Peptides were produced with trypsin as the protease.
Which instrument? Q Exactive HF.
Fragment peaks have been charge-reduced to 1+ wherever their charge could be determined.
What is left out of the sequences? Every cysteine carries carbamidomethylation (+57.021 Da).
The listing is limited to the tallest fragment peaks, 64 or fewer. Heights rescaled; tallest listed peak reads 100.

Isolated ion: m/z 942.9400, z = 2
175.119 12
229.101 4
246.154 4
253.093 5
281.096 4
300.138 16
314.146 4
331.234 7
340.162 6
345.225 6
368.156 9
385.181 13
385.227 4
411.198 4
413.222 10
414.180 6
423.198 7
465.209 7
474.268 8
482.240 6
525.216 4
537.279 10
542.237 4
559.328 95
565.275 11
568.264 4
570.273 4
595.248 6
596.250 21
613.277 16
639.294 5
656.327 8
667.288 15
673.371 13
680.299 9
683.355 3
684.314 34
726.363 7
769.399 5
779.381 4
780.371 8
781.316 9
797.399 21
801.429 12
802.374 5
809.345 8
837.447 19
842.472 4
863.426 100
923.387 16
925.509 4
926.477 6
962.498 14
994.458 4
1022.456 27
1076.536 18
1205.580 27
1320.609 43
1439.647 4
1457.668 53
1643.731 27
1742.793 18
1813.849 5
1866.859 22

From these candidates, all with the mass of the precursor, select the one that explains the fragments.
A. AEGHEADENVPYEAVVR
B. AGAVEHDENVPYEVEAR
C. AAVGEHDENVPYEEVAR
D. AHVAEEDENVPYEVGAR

Chosen: C (AAVGEHDENVPYEEVAR).

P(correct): 99%
Explained peaks:
  175.119 y(1)+
  246.154 y(2)+
  253.093 int(HD)
  345.225 y(3)+
  423.198 int(VGEH)
  474.268 y(4)+
  537.279 a(6)+
  565.275 b(6)+
  680.299 b(7)+
  809.345 b(8)+
  863.426 y(7)+
  923.387 b(9)+
  962.498 y(8)+
  994.458 a(10)+
  1022.456 b(10)+
  1076.536 y(9)+
  1205.580 y(10)+
  1320.609 y(11)+
  1439.647 y(12)-H2O+
  1457.668 y(12)+
  1643.731 y(14)+
  1742.793 y(15)+
  1813.849 y(16)+